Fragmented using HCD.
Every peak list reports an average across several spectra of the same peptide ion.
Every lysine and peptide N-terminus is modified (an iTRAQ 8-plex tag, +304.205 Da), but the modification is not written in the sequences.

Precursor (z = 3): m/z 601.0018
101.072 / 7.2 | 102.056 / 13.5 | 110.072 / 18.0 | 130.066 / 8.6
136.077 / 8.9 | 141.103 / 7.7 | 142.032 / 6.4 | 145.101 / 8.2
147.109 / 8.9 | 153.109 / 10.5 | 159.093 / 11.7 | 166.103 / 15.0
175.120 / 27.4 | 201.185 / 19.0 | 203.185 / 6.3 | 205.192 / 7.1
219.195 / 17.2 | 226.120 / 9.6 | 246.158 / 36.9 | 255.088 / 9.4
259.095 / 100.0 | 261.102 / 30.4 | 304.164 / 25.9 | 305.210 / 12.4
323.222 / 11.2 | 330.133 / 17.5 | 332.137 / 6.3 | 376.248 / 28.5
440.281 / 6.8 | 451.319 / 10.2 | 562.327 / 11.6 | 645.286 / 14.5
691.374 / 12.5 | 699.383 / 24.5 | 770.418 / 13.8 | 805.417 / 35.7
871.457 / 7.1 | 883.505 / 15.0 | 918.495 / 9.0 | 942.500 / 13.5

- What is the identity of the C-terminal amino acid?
  R, that is, arginine.

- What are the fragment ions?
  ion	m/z
immonium Q	101.072
immonium E	102.056
immonium W	159.093
y1	175.120
y2	246.158
tag ion	305.210
b1	376.248
b2	562.327
b3	691.374
y6	699.383
y7	770.418
b4	805.417
y8	883.505
b5	918.495

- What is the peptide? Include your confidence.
  AWENIIAPQLDAR
Probability correct: 99%

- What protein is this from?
  Molybdenum cofactor biosynthesis protein B (moaB, P0AEZ9), residues 146 to 158.

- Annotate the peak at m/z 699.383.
  What appears at m/z 699.383 is y6, namely the last 6 residues (PQLDAR), charge 1+.

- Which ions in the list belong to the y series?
  y1, y2, y6, y7 and y8.